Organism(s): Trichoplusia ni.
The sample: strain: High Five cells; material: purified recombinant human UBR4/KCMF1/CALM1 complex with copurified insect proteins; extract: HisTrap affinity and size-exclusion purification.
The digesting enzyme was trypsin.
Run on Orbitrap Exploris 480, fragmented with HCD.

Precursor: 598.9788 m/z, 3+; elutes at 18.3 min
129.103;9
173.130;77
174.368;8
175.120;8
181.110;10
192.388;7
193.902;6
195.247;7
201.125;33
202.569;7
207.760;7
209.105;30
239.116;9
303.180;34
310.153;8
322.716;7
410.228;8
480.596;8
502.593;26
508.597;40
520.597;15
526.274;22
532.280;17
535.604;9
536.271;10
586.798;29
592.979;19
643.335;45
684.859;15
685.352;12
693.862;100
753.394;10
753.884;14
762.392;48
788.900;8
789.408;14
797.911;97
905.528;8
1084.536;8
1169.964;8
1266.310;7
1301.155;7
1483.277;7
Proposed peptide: TVAHTLTSSATRHEQR, firm, 99%
Modified residues: none
Mass error: +0.7 ppm
Share of listed intensity explained: 78%
Bonds covered: 8 of 15
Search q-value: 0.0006
Order not shown by the fragments: T1-V2, S8-E14
Annotated peaks: a2 = 173.130 | y1 = 175.120 | internal AH-CO = 181.110 | b2 = 201.125 | internal AH = 209.105 | internal HT = 239.116 | y2 = 303.180 | internal AHT = 310.153 | y13+++ = 508.597 | y14+++ = 532.280 | y9++ = 536.271 | y10++ = 586.798 | precursor-H2O+++ = 592.979 | y11++ = 643.335 | y12-H2O++ = 684.859 | y12-NH3++ = 685.352 | y12++ = 693.862 | y13-H2O++ = 753.394 | y13-NH3++ = 753.884 | y13++ = 762.392 | y14-H2O++ = 788.900 | y14-H2O++ isotope = 789.408 | y14++ = 797.911